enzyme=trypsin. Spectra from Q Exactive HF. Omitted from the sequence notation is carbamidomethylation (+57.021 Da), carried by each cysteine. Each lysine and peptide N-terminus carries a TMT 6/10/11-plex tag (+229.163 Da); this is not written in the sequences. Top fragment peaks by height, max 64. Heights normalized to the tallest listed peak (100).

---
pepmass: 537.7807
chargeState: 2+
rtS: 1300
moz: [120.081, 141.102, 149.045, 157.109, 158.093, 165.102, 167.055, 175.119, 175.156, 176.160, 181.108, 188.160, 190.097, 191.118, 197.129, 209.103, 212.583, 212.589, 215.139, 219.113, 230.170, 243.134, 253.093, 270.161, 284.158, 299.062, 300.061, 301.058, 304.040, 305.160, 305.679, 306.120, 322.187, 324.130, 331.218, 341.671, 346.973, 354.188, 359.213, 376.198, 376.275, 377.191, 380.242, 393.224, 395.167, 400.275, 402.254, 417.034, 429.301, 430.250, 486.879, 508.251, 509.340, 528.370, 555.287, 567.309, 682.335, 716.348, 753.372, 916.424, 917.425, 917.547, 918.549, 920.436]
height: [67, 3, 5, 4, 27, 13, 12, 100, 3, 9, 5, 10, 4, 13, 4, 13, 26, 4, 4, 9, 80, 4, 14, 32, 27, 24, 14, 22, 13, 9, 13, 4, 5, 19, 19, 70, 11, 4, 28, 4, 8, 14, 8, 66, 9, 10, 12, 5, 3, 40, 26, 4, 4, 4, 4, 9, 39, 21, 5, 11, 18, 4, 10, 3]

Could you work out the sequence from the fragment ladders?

At charge 2+, a precursor m/z of 537.7807 gives a neutral mass of 1073.547 Da.

Beginning at water plus a proton (19.018), read the y ions from the C-terminus:
y1 175.119: +156.101 = R
y2 322.187: +147.068 = F
y3 393.224: +71.037 = A
y4 508.251: +115.027 = D
y6 716.348: +208.097 = a gap (could be A + H, in either order)
Mass difference, last y ion to MH+: 358.21 = E with the terminal +229.16

b series, N-terminal residue first, counted from a proton (1.007):
b1 359.213: +358.206 = E with the terminal +229.16
b2 430.250: +71.037 = A
b3 567.309: +137.059 = H
b4 682.335: +115.026 = D
b5 753.372: +71.037 = A
MH+ - H2O - last b ion: 303.17 = a gap (could be F + R, in either order)

With a calculated mass of 1073.546 Da, EAHDAFR is the matched peptide.

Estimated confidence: confident, 99%
Fragment assignments: 120.081 = imm. F; 157.109 = y_1-H2O; 158.093 = y_1-NH3; 175.119 = y_1; 181.108 = internal-AH-CO; 191.118 = internal-AF-CO; 209.103 = internal-AH; 219.113 = internal-AF; 230.170 = cleaved tag; 253.093 = internal-HD; 305.160 = y_2-NH3; 322.187 = y_2; 324.130 = internal-AHD; 331.218 = a_1; 341.671 = b_4^2+; 359.213 = b_1; 376.198 = y_3-NH3; 377.191 = b_5^2+; 393.224 = y_3; 395.167 = internal-AHDA; 402.254 = a_2; 430.250 = b_2; 508.251 = y_4; 567.309 = b_3; 682.335 = b_4; 716.348 = y_6; 753.372 = b_5